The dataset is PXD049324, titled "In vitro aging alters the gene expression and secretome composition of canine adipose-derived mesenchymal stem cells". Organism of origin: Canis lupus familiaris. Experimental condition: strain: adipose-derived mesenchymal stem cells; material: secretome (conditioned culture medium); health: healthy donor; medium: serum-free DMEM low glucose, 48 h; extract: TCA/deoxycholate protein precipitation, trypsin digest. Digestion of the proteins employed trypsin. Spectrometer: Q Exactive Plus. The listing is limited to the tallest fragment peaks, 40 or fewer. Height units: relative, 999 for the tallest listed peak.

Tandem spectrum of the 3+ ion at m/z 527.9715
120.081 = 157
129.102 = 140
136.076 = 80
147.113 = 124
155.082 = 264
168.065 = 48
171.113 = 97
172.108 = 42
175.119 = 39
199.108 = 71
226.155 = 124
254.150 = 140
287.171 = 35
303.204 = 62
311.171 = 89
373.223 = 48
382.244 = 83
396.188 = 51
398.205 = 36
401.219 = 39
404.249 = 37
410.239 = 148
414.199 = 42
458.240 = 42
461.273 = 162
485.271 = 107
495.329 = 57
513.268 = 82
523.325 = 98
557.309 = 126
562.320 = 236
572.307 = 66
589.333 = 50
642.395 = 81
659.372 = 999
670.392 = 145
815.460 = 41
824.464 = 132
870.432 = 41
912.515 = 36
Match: FPGVGVLPGVPTGTGVK
Probability: 99%
Close rivals: none close
PTMs: none | Elemental formula: C74H120N18O20 | Monoisotopic mass: 1580.8926 Da | Observed mass: 1580.893 Da | Order not shown by the fragments: F1-V4, G15-V16
Explained peaks:
147.113: y1
303.204: y3
404.249: y4
461.273: y5
562.320: y6
659.372: y7
815.460: y9
912.515: y10
401.219: b4
458.240: b5
557.309: b6
670.392: b7
824.464: b9
129.102: y1-H2O
373.223: a4
642.395: a7
155.082: int(PG)
171.113: int(PT-CO)
199.108: int(PT)
254.150: int(PGV)
311.171: int(PGVG)
410.239: int(PGVGV)
414.199: int(PTGTG)
513.268: int(PTGTGV)
523.325: int(PGVGVL)
120.081: Imm-F